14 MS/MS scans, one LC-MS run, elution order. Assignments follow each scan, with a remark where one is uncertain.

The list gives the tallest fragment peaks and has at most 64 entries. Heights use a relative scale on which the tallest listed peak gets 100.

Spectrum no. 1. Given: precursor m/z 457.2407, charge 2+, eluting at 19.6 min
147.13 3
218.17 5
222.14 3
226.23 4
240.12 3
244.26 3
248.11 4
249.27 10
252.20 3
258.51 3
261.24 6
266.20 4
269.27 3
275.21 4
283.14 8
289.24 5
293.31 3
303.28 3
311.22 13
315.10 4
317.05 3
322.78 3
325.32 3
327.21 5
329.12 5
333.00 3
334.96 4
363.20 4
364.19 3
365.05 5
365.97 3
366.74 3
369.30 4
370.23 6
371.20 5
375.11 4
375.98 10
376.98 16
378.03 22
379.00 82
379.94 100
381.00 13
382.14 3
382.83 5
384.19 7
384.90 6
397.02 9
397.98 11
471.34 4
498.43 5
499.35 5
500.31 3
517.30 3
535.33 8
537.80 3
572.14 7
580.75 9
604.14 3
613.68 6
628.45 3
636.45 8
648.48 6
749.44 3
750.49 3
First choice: QHLHHNK
Estimated confidence: confident, 98%
Modifications: none
Elemental formula: C39H60N16O10
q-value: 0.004
Order not shown by the fragments: Q1-H2
Peak labels:
- y1, 147.13
- y2, 261.24
- y3, 397.98
- y4, 535.33
- y5, 648.48
- b2, 266.20
- b3, 379.00
- b2-H2O, 248.11
- b2-NH3, 249.27
- b4-NH3, 499.35
- b5-NH3, 636.45
- b6-H2O, 749.44

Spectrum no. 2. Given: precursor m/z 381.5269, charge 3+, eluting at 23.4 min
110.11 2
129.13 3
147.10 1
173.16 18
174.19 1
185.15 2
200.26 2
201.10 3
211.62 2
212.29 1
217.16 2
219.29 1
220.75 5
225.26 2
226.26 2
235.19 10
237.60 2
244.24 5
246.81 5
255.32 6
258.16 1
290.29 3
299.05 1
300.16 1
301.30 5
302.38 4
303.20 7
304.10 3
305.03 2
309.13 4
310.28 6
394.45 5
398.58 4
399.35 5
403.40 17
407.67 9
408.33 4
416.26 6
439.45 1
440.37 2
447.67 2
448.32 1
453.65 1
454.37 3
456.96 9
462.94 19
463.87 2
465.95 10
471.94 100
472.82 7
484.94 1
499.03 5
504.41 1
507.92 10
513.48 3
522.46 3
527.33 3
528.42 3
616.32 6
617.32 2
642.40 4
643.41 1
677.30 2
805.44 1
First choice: SIHYN[+0.9840]SHRK
Estimated confidence: confident, 99%
Modifications: deamidation on N5
Elemental formula: C49H75N17O15
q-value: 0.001
Order not shown by the fragments: S1-I2, R8-K9
Peak labels:
- y2, 303.20
- y3, 440.37
- y4, 527.33
- y5, 642.40
- y6²⁺, 403.40
- y7²⁺, 471.94
- b2, 201.10
- b5, 616.32
- y1-H2O, 129.13
- y7-H2O²⁺, 462.94
- a2, 173.16
- a3, 310.28
- H immonium, 110.11
- b5+i, 617.32
- y5+i, 643.41

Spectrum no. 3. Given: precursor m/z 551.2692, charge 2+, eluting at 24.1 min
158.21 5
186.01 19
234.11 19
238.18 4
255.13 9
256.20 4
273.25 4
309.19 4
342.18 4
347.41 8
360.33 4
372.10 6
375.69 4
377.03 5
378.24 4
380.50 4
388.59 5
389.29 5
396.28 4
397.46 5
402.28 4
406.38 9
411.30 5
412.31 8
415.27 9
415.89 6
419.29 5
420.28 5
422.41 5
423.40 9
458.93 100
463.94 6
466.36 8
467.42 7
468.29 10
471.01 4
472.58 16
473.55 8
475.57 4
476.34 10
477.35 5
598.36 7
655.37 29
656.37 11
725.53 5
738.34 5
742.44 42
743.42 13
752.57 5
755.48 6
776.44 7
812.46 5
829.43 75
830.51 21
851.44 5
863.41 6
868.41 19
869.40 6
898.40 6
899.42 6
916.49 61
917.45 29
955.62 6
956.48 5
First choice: NASSSGNHISK
Estimated confidence: confident, 99%
Modifications: none
Elemental formula: C43H72N16O18
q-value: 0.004
Source protein: Uncharacterized protein (Bd0161, Q6MRC7)
Order not shown by the fragments: N1-A2, N7-H8, S10-K11
Peak labels:
- y2, 234.11
- y3, 347.41
- y5, 598.36
- y6, 655.37
- y7, 742.44
- y8, 829.43
- y8²⁺, 415.27
- y9, 916.49
- y9²⁺, 458.93
- b2, 186.01
- b3, 273.25
- b9, 868.41
- y4-H2O, 466.36
- y8-NH3, 812.46
- y8-H2O²⁺, 406.38
- y9-H2O, 898.40
- b3-H2O, 255.13
- b4-H2O, 342.18
- b8-NH3, 738.34
- b9-NH3, 851.44
- y6+i, 656.37
- y7+i, 743.42
- y8+i, 830.51
- b9+i, 869.40
- y9+i, 917.45

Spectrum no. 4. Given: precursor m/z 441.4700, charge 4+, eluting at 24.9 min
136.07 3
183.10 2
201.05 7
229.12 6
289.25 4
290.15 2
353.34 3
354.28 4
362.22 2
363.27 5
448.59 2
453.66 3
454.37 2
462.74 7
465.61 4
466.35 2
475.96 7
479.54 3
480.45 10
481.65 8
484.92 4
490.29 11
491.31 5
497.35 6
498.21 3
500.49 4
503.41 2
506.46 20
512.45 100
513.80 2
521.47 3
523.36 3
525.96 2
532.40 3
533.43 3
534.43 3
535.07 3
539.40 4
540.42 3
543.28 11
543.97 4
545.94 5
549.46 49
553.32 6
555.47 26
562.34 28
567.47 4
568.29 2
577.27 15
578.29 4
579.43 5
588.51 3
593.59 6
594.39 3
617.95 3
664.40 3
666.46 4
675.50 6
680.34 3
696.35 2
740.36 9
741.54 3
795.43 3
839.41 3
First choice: VEGKEDHEVYSGK[+57.0215]TK
Estimated confidence: leaning, 65%
Other possibilities: VEGKEDHEVYSGKTK[+57.0215], doubtful, 5%
The site of the modification is ambiguous.
Peak labels (best match):
- y4, 490.29
- y5, 577.27
- y6, 740.36
- y7, 839.41
- y9²⁺, 553.32
- y14³⁺, 555.47
- b2, 229.12
- b5, 543.28
- b7, 795.43
- b8²⁺, 462.74
- y14-H2O³⁺, 549.46
- b9²⁺ or y13³⁺, 512.45
- Y immonium, 136.07
- y5+i, 578.29
- y6+i, 741.54

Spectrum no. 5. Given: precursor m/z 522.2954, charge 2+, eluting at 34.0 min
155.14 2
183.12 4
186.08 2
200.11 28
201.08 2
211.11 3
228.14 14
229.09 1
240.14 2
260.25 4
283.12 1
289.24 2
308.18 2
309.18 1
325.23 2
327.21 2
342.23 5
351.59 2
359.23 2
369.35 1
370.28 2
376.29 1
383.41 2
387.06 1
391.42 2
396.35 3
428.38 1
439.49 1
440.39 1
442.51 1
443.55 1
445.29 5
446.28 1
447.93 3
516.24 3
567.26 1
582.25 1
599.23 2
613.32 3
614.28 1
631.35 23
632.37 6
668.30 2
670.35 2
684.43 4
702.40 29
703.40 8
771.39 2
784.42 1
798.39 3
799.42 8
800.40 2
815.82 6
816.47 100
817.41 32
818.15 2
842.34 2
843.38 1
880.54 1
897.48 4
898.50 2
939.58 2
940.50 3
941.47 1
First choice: NINADAK[+57.0215]LK
Estimated confidence: fairly confident, 90%
Modifications: carbamidomethylation on K7
Elemental formula: C44H78N14O15
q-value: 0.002
Order not shown by the fragments: N1-I2
Peak labels:
- y2, 260.25
- y3, 445.29
- y4, 516.24
- y5, 631.35
- y6, 702.40
- y7, 816.47
- b2, 228.14
- b3, 342.23
- b8, 897.48
- y5-H2O, 613.32
- y6-H2O, 684.43
- y7-H2O, 798.39
- y7-NH3, 799.42
- b2-NH3, 211.11
- b3-NH3, 325.23
- a2, 200.11
- y3+i, 446.28
- y5-H2O+i, 614.28
- y5+i, 632.37
- y6+i, 703.40
- y7-NH3+i, 800.40
- y7+i, 817.41
- b8+i, 898.50

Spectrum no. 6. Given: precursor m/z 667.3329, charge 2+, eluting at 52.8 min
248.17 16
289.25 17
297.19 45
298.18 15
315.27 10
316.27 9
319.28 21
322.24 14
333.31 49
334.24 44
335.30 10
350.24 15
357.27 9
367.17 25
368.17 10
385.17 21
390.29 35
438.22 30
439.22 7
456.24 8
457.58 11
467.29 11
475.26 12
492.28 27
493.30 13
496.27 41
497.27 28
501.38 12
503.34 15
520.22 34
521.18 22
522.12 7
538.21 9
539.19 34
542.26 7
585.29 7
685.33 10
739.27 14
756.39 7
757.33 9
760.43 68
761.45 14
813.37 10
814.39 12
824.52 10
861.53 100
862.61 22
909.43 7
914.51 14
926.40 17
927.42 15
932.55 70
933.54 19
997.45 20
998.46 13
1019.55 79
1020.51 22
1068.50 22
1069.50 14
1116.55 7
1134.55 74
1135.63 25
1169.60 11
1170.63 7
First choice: QAN[+0.9840]SATEAGLAATK
Estimated confidence: confident, 98%
Modifications: deamidation on N3
Elemental formula: C54H92N16O23
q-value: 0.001
Source protein: Uncharacterized protein (Bd2697, Q6MJS2)
Order not shown by the fragments: Q1-A2, E7-G9, T13-K14
Peak labels:
- y2, 248.17
- y3, 319.28
- y4, 390.29
- y5, 503.34
- y8, 760.43
- y9, 861.53
- y10, 932.55
- y11, 1019.55
- y12, 1134.55
- b3, 315.27
- y6-H2O, 542.26
- y10-H2O, 914.51
- y12-H2O, 1116.55
- b3-H2O, 297.19
- b4-NH3, 385.17
- b5-NH3, 456.24
- b7-H2O, 685.33
- b8-H2O, 756.39
- b8-NH3, 757.33
- b9-H2O, 813.37
- b9-NH3, 814.39
- b10-H2O, 926.40
- b11-H2O, 997.45
- b12-H2O, 1068.50
- b13-H2O, 1169.60
- y8+i, 761.45
- y9+i, 862.61
- y10+i, 933.54
- y11+i, 1020.51
- y12+i, 1135.63

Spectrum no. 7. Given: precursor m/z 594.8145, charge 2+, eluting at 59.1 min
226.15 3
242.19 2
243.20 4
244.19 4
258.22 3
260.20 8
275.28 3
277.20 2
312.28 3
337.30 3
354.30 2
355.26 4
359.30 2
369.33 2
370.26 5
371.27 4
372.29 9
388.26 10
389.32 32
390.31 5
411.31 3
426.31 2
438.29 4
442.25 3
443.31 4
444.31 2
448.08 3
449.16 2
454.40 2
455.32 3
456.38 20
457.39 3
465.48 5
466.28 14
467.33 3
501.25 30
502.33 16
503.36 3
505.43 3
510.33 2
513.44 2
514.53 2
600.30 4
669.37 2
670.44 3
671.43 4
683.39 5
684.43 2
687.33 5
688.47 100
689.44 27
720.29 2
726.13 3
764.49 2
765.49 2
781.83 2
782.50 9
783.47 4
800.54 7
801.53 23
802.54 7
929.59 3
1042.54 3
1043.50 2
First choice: SGDQIVSINQK
Estimated confidence: confident, 99%
Modifications: none
Elemental formula: C49H85N15O19
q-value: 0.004
Source protein: RIP metalloprotease RseP (B9G79_00735, A0A1Z3N3Y7)
Order not shown by the fragments: S1-D3
Peak labels:
- y2, 275.28
- y3, 389.32
- y6, 688.47
- y7, 801.53
- y8, 929.59
- b3, 260.20
- b4, 388.26
- b5, 501.25
- b6, 600.30
- b7, 687.33
- b8, 800.54
- b10, 1042.54
- y2-NH3, 258.22
- y3-NH3, 372.29
- y6-NH3, 671.43
- y8-H2O²⁺, 456.38
- b3-H2O, 242.19
- b4-H2O, 370.26
- b7-H2O, 669.37
- b8-H2O, 782.50
- y3+i, 390.31
- y6+i, 689.44
- y7+i, 802.54
- b10+i, 1043.50

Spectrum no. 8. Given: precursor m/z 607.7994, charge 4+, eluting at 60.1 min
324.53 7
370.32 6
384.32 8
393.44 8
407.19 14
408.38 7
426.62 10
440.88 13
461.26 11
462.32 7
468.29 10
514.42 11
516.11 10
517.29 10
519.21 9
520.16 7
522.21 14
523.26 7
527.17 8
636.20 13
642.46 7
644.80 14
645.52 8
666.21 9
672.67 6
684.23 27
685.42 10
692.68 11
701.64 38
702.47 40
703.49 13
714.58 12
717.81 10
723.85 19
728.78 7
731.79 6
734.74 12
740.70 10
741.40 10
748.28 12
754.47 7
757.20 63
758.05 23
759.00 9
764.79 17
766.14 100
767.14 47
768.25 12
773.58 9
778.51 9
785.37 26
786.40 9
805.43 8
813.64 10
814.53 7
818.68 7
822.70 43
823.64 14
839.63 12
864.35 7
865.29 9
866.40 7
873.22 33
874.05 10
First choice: HADGSSETIELK[+57.0215]HTYNAEQLK
Estimated confidence: tentative, 55%
Other possibilities: HADGSSETIELKH[+57.0215]TYNAEQLK, doubtful, 20%
The site of the modification is ambiguous.
Peak labels (best match):
- y6, 702.47
- y7, 865.29
- y10²⁺, 644.80
- y11²⁺, 701.64
- y12²⁺, 766.14
- y13²⁺, 822.70
- y14²⁺, 873.22
- b5, 468.29
- b7, 684.23
- b8, 785.37
- b8²⁺, 393.44
- b10²⁺, 514.42
- y3-H2O, 370.32
- b7-H2O, 666.21
- b7+i, 685.42
- y6+i, 703.49
- b8+i, 786.40

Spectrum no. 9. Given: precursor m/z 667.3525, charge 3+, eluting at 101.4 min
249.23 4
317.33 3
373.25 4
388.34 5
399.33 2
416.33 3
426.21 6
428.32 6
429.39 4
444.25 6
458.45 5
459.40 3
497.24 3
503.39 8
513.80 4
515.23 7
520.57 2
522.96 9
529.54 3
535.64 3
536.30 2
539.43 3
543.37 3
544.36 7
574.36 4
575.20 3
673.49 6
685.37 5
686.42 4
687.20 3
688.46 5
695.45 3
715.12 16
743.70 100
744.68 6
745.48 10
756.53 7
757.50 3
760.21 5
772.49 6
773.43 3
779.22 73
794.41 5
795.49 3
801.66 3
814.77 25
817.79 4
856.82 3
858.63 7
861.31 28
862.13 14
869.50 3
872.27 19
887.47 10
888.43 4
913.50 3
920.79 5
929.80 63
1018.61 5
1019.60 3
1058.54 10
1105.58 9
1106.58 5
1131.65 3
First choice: AADDAAGLAISENLK[+57.0215]SQIR
Estimated confidence: leaning, 75%
Peak labels:
- y3, 416.33
- y4, 503.39
- y5, 688.46
- y6, 801.66
- y8²⁺, 522.96
- y9, 1131.65
- y12²⁺, 715.12
- y13²⁺, 743.70
- y14²⁺, 779.22
- y15²⁺, 814.77
- y16²⁺, 872.27
- y17²⁺, 929.80
- b4, 373.25
- b5, 444.25
- b6, 515.23
- b8, 685.37
- b9, 756.53
- b10, 869.50
- b18²⁺, 913.50
- y3-NH3, 399.33
- b6-H2O, 497.24
- b9+i, 757.50

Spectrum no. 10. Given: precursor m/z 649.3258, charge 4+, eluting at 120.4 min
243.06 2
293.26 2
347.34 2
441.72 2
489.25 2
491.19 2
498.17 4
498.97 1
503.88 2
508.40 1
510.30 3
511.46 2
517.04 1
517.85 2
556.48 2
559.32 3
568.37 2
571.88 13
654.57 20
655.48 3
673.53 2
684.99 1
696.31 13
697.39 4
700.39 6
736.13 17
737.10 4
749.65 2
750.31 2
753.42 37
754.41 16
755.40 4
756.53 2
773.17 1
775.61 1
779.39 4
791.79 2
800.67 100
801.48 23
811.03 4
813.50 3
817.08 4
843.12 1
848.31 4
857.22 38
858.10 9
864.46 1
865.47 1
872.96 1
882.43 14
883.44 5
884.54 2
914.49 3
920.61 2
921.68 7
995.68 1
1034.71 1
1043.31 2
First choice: K[+57.0215]LQDPFGHDLVYELEGGEYSLK
Estimated confidence: tentative, 45%
Other possibilities: KLQDPFGH[+57.0215]DLVYELEGGEYSLK, doubtful, 15%
The site of the modification is ambiguous.
Peak labels (best match):
- y3, 347.34
- y4, 510.30
- y6, 696.31
- y7, 753.42
- y8, 882.43
- y9²⁺, 498.17
- b11²⁺, 654.57
- b12²⁺, 736.13
- b13²⁺, 800.67
- b14²⁺, 857.22
- b14³⁺, 571.88
- b15²⁺, 921.68
- y6+i, 697.39
- y7+i, 754.41
- y8+i, 883.44

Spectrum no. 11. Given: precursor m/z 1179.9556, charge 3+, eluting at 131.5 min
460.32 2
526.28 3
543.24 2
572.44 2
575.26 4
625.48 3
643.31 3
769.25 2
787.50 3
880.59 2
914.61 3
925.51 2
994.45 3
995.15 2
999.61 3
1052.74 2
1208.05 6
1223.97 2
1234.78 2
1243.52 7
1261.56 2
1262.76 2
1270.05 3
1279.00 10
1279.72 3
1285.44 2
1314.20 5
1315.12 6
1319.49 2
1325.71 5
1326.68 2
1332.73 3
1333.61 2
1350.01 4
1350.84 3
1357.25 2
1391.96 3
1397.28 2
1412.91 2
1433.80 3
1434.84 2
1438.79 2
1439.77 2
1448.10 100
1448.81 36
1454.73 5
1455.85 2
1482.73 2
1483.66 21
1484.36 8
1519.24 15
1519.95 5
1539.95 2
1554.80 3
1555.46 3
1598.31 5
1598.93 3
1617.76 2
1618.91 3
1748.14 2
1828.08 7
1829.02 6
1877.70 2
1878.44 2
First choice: WGVSAAAPVAAAAAGPAAAVEEK[+58.0055]TAFDVILVDAGANK
Estimated confidence: leaning, 65%
Peak labels:
- y5, 460.32
- y6, 575.26
- y8, 787.50
- y10, 999.61
- y13, 1332.73
- y14, 1433.80
- y24²⁺, 1208.05
- y26²⁺, 1279.00
- y30²⁺, 1448.10
- y31²⁺, 1483.66
- y32²⁺, 1519.24
- y33²⁺, 1554.80
- y34²⁺, 1598.31
- b6, 572.44
- b7, 643.31
- b32²⁺, 1539.95
- y13+i, 1333.61
- y14+i, 1434.84

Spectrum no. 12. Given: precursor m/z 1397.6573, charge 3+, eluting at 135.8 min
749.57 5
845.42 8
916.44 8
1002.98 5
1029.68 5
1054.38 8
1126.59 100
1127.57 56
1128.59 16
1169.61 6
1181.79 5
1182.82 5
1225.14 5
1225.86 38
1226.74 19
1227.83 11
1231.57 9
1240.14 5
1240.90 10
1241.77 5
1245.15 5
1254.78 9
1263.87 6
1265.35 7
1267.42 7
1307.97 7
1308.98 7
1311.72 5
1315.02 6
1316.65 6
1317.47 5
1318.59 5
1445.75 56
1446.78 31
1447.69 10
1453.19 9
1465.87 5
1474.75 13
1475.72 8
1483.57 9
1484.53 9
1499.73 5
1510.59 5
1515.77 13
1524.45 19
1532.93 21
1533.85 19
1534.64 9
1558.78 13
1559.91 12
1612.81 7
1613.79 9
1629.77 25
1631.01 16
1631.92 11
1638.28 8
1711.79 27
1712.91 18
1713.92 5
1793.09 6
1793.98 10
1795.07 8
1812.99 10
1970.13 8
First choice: SSRGDYTASEDDNTLVTGVSNDLYALGYVPLAYYEENK at M+1
Estimated confidence: leaning, 70%
Other possibilities: SSRGDYTASEDDNTLVTGVSN[+0.9840]DLYALGYVPLAYYEENK, doubtful, 10%
A deamidated peptide is hard to tell from a heavier isotope of the unmodified one.
Peak labels (best match):
- y6, 845.42
- y7, 916.44
- y8, 1029.68
- y9, 1126.59
- y10, 1225.86
- y12, 1445.75
- y13, 1558.78
- y14, 1629.77
- y22²⁺, 1240.14
- b10, 1054.38
- b11, 1169.61
- b14, 1499.73
- b16, 1711.79
- b25²⁺, 1316.65
- b28²⁺, 1483.57
- b29²⁺, 1532.93
- b12-NH3, 1267.42
- y9+i, 1127.57
- y10+i, 1226.74
- y12+i, 1446.78
- y13+i, 1559.91
- b16+i, 1712.91

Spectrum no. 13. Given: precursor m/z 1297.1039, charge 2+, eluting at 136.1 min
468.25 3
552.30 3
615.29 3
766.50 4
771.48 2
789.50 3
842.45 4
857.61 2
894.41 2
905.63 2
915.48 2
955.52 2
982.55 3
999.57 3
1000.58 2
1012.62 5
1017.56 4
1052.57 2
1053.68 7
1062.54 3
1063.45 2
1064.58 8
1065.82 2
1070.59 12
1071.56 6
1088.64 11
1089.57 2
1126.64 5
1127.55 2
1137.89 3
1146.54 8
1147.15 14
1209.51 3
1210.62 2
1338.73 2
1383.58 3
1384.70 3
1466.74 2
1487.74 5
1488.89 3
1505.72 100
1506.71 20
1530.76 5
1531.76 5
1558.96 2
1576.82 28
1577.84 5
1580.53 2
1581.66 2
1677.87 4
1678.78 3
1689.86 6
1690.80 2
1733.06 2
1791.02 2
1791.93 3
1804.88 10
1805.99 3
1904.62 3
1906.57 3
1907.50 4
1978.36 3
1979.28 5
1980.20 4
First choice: DANPAFADLM[+15.9949]FEQN[+0.9840]GLNLFYASK
Estimated confidence: confident, 98%
Modifications: oxidation on M10 and deamidation on N14
Elemental formula: C117H169N27O38S
Source protein: Major outer membrane protein (Bd0427, Q6MQN4)
Order not shown by the fragments: D1-N3, P4-D8, N17-L18, Y20-K23
Peak labels:
- y4, 468.25
- y5, 615.29
- y7, 842.45
- y8, 955.52
- y9, 1012.62
- y13²⁺, 766.50
- y15, 1791.93
- y20²⁺, 1147.15
- b9, 915.48
- b10, 1062.54
- b11, 1209.51
- b12, 1338.73
- b13, 1466.74
- b14, 1581.66
- b10+i, 1063.45
- b11+i, 1210.62

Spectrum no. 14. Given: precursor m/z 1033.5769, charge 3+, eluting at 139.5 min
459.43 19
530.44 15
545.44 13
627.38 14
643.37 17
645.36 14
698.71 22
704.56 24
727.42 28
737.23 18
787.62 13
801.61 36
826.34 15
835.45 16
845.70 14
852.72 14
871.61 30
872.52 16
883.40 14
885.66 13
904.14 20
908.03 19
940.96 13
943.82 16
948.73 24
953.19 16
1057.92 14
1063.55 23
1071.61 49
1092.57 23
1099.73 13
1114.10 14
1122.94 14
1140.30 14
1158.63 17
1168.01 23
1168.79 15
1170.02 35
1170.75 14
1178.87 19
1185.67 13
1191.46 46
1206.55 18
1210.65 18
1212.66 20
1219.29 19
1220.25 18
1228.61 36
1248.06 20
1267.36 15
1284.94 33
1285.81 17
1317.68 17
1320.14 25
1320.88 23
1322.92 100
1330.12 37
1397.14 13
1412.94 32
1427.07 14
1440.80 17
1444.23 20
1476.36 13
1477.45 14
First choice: VLEVYLPAQMGRDQIEALVTEVIAALGAK at M+1
Estimated confidence: fairly confident, 85%
Modifications: none
Elemental formula: C139H233N35O42S
Source protein: Glutamyl-tRNA amidotransferase (Bd0240, Q6MR59)
Order not shown by the fragments: V1-Y5, P7-A8, Q9-D13, Q14-L18, A25-G27
Peak labels:
- y5, 459.43
- y6, 530.44
- y7, 643.37
- y9, 871.61
- y11, 1071.61
- y23²⁺, 1191.46
- y24²⁺, 1248.06
- b8, 885.66
- b13²⁺, 737.23
- b19²⁺, 1063.55
- b20²⁺, 1114.10
- b21²⁺, 1178.87
- b22²⁺, 1228.61
- b23²⁺, 1284.94
- b27²⁺, 1440.80
- b28²⁺, 1476.36
- b22-H2O²⁺, 1219.29
- y9+i, 872.52

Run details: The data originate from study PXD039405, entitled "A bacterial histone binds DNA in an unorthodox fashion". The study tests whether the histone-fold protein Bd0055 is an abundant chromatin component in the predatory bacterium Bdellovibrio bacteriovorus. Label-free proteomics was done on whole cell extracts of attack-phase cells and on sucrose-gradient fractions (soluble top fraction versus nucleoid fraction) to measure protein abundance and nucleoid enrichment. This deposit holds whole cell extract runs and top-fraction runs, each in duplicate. Conditions of this sample: organism: Bdellovibrio bacteriovorus; material: cells; extract: sucrose gradient top fraction (soluble cytosolic proteins); method: LTQ Orbitrap Velos, CID, 120 min stepped gradient. Digestion enzyme: trypsin. Fragmented using CID. Fragments were measured at unit resolution, so match them within 0.5 m/z.